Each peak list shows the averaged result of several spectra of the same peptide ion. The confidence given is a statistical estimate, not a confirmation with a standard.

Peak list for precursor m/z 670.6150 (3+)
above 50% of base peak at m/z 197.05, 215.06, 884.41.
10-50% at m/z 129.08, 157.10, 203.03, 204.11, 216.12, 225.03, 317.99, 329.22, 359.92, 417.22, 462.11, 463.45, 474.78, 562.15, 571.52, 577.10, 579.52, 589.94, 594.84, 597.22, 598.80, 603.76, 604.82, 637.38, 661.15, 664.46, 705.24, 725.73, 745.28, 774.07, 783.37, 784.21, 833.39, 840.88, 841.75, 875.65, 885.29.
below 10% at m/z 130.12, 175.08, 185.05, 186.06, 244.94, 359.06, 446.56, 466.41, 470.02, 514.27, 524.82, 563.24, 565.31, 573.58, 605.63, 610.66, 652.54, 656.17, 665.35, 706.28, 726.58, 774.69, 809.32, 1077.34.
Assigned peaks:
y2 204.11
y4 462.11
y5 577.10
y6 705.24
y7 833.39
y8++ 474.78
y9 1077.34
y10++ 603.76
y12++ 725.73
y13++ 783.37
y14++ 840.88
y15++ 884.41
y1-H2O 129.08
b2-H2O 225.03
a2 215.06
y11++ or a6 661.15
Possible peptides:
- EISDDEDEEDKKDEEGK	0.99
PTMs: none
Theoretical neutral mass: 2008.8233 Da
Matched intensity: 45%
Backbone bonds with an ion: 12 of 16
Order not shown by the fragments: E1-I2, E6-D7, G16-K17

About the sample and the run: The origin of the sample is Zea mays. Which fragmentation method? HCD. Fragment tolerance: 0.5 m/z.